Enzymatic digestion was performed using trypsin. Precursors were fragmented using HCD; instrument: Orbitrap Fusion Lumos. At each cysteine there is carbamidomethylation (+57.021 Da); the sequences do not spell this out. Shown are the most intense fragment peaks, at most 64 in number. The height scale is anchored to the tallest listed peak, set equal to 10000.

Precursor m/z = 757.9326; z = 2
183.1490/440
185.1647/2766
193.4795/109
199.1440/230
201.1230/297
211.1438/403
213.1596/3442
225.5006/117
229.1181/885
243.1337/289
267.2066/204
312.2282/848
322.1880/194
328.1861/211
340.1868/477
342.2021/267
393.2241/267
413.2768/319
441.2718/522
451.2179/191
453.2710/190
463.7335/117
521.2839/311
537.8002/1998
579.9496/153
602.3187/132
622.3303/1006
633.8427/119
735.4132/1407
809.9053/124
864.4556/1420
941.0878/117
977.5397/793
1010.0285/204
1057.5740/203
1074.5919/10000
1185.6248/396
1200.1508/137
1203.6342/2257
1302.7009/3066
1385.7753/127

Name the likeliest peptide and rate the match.
IVVEPLELTQAFR
Estimated confidence: 0.99
Next best: nothing close

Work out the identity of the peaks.
183.1490,PL-CO internal
185.1647,a2
199.1440,VV internal
201.1230,VE-CO internal
211.1438,PL internal
213.1596,b2
229.1181,VE internal
243.1337,LE internal
312.2282,b3
322.1880,y2
328.1861,VVE internal
340.1868,EPL internal
393.2241,y3
413.2768,a4
441.2718,b4
453.2710,PLEL internal
521.2839,y4
537.8002,y9^2+
602.3187,y10^2+
622.3303,y5
735.4132,y6
864.4556,y7
977.5397,y8
1057.5740,y9-NH3
1074.5919,y9
1185.6248,y10-H2O
1203.6342,y10
1302.7009,y11

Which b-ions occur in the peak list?
b2, b3 and b4.

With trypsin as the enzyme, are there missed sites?
Count: 0.